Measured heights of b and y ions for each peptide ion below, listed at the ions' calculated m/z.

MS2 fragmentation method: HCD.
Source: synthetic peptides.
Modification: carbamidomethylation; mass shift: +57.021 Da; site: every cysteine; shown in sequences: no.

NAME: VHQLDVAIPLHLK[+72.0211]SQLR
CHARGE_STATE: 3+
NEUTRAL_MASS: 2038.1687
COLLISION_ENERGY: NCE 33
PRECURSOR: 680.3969
# mass	Relative intensity	annotation
1163.690	1000	y9
237.135	573	b2
582.348	425	y9 2+
477.280	304	y7 2+
816.494	265	y6
365.193	231	b3
703.410	223	y5
953.553	221	y7
175.119	157	y1
763.410	141	b7
503.294	86	y4
1347.811	85	y11
837.999	83	y14 2+
902.028	76	y15 2+
1276.774	75	y10
638.890	69	y10 2+
876.494	67	b8
692.373	67	b6
1066.637	65	y8
593.304	62	b5
781.457	55	y13 2+
723.943	43	y12 2+
478.277	33	b4
1561.906	27	y13
674.409	25	y11 2+
533.822	17	y8 2+
612.348	17	b11 2+
1446.879	16	y12
288.203	15	y2
1086.631	15	b10
252.150	13	y4 2+
416.262	11	y3

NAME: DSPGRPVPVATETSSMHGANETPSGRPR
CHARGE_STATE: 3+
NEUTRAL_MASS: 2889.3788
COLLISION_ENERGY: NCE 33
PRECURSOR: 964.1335
# mass	Relative intensity	annotation
1189.579	1000	y23 2+
1091.519	635	y21 2+
513.242	462	b5
842.895	403	y16 2+
669.379	364	y6
272.172	348	y2
1141.571	323	y11
770.427	317	y7
639.819	292	y12 2+
1612.764	273	b16
1060.987	197	b21 2+
996.466	195	b20 2+
993.458	193	y19 2+
939.444	190	b19 2+
571.289	189	y11 2+
1206.611	161	b12
705.339	159	y13 2+
903.926	156	b18 2+
335.193	151	y6 2+
385.717	150	y7 2+
748.855	146	y14 2+
976.521	142	b10
1278.630	137	y12
1084.549	132	y10
1481.723	119	b15
709.363	119	b7
175.119	78	y1

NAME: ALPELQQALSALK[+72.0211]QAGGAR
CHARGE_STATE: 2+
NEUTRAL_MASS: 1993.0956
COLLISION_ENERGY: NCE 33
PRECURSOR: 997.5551
# mass	Relative intensity	annotation
1030.564	1000	y10
1143.648	795	y11
1214.685	683	y12
1342.744	618	y13
1470.802	465	y14
943.532	377	y9
759.411	295	y7
872.495	290	y8
559.295	252	y6
431.236	204	y5
175.119	194	y1
411.224	163	b4
282.181	148	b3
360.199	148	y4
1583.886	138	y15
905.495	123	y17 2+
780.425	116	b7
851.462	89	b8
185.128	85	b2
524.308	78	b5
1051.578	53	b10
1809.982	49	y17
1712.929	43	y16
652.366	40	b6
303.178	33	y3
246.156	32	y2

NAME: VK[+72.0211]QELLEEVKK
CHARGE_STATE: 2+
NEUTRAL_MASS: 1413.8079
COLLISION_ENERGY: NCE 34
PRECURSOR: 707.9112
# mass	Relative intensity	annotation
1115.631	1000	y9
300.192	803	b2
987.572	662	y8
147.113	535	y1
658.377	347	y10 2+
275.208	337	y2
745.445	302	y6
858.529	299	y7
632.361	258	y5
503.319	214	y4
374.276	185	y3
428.250	174	b3
557.293	102	b4
1315.747	79	y10
1041.546	63	b8
670.377	43	b5
912.504	38	b7

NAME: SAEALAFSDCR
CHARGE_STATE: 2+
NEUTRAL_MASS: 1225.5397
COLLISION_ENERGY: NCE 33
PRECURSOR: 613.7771
# mass	Relative intensity	annotation
755.314	1000	y6
335.150	646	y2
684.277	591	y5
868.398	455	y7
159.076	361	b2
288.119	352	b3
939.435	337	y8
359.156	293	b4
175.119	272	y1
537.209	244	y4
1068.478	110	y9
570.261	57	y10 2+
450.177	55	y3
472.240	51	b5
543.277	24	b6
1139.515	5	y10
342.642	4	y5 2+

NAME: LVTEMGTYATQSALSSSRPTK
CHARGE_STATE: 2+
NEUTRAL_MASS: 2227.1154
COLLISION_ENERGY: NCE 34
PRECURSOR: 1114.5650
# mass	Relative intensity	annotation
1333.707	1000	y13
1262.670	924	y12
1033.564	635	y10
1654.839	607	y16
1496.770	602	y14
762.410	530	y7
213.160	529	b2
875.495	417	y8
1161.622	305	y11
946.532	297	y9
443.250	268	b4
314.207	259	b3
675.378	219	y6
1785.880	215	y17
1597.818	172	y15
147.113	95	y1

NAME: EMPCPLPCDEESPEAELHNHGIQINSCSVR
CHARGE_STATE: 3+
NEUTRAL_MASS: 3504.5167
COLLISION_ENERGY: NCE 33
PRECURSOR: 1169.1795
# mass	Relative intensity	annotation
1389.614	1000	y24 2+
1133.573	405	y10
1031.000	319	y18 2+
1074.516	265	y19 2+
1494.682	254	y26 2+
1384.675	254	y12
963.468	238	y8
1203.559	216	y21 2+
1270.632	211	y11
175.119	179	y1
1521.734	140	y13
835.409	101	y7
1261.072	94	y22 2+
722.325	93	y6
1341.088	92	y23 2+
1634.818	91	y14
608.282	87	y5
261.090	76	b2
882.434	68	y15 2+
1834.898	68	y16
761.371	60	y13 2+
917.952	53	y16 2+
692.841	52	y12 2+
521.250	51	y4
728.311	50	b6
635.820	49	y11 2+
817.913	43	y14 2+

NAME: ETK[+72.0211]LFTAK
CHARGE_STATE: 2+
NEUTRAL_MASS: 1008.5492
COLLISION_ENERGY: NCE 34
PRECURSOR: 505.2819
# mass	Relative intensity	annotation
466.266	1000	y4
579.350	910	y5
319.198	744	y3
218.150	496	y2
147.113	452	y1
779.466	357	y6
390.237	96	y6 2+
440.761	63	y7 2+
880.514	54	y7
431.214	46	b3
231.098	32	b2
792.414	11	b6